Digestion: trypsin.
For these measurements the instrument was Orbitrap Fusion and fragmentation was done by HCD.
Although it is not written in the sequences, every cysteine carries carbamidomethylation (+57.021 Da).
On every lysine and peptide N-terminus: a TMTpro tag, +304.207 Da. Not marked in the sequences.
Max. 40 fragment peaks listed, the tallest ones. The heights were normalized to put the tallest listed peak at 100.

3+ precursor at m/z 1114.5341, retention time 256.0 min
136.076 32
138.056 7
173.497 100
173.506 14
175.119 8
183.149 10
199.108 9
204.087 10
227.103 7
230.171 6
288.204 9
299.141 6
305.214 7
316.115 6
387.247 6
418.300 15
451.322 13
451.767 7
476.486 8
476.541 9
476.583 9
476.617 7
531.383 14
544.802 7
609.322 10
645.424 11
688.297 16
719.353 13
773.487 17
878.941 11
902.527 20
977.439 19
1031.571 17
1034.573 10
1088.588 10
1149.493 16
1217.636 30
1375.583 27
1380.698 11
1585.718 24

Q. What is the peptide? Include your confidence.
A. LLNQEEGEYYNVPIPEGDEEGNMELR (very high, 99%)

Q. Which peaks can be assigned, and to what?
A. 175.119 y1; 288.204 y2; 719.353 y6; 977.439 y8; 1149.493 y10; 1375.583 y12; 688.297 y12 2+; 1585.718 y14; 418.300 b1; 531.383 b2; 645.424 b3; 773.487 b4; 902.527 b5; 1031.571 b6; 1088.588 b7; 1217.636 b8; 1380.698 b9; 199.108 internal PE-CO; 227.103 internal PE; 316.115 internal EEG; 136.076 imm Y; 305.214 tag ion